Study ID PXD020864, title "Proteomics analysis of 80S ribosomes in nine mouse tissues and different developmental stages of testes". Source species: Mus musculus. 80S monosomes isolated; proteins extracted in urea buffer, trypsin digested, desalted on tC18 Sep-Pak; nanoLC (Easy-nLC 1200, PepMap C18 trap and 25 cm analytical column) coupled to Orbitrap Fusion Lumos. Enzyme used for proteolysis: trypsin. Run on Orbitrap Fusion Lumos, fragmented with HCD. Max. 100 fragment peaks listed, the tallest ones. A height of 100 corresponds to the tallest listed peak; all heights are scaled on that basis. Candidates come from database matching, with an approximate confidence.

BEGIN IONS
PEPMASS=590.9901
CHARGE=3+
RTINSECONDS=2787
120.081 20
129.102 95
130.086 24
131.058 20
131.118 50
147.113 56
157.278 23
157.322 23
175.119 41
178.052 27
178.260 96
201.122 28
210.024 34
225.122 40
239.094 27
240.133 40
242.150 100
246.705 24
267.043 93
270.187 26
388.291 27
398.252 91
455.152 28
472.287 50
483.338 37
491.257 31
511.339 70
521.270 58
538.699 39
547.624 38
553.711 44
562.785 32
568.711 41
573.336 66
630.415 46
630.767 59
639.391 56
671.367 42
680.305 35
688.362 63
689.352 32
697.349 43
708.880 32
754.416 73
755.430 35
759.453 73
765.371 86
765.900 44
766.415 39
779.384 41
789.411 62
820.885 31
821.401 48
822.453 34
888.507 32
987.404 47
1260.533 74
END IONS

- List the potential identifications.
  1. RIQLQDEEELEKLK 0.99

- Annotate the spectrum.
  129.10 is y1-H2O; 130.09 is y1-NH3; 147.11 is y1; 270.19 is b2; 388.29 is y3; 398.25 is b3; 483.34 is a4; 511.34 is b4; 630.42 is y5; 639.39 is b5; 754.42 is b6; 759.45 is y6; 888.51 is y7

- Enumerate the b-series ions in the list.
  b2, b3, b4, b5 and b6.

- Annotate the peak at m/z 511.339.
  Peak at m/z 511.339, assigned b4: the first 4 residues (RIQL), charge 1+.

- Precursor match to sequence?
  Calculation gives m/z 590.9914, hence an error of -2.2 ppm.